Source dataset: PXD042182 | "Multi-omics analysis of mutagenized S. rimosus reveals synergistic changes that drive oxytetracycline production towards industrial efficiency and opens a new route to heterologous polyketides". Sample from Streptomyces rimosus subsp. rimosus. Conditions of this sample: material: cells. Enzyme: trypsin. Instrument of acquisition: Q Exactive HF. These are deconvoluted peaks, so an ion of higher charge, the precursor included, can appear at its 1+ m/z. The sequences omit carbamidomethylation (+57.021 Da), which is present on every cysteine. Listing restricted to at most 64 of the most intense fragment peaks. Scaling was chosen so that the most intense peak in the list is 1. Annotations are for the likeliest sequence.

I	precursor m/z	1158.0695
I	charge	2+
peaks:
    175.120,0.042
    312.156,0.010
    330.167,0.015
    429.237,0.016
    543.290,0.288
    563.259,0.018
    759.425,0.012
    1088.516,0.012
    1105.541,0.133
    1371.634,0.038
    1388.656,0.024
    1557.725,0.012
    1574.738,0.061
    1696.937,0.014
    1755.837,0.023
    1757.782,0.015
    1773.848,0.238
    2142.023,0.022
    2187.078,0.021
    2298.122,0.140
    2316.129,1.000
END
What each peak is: 759.43: y7+, 1105.54: y20-H2O++
Leading candidate: SLCSSVNEVICHGIPDSTVLK, tentative
Observed mass: 2314.124 Da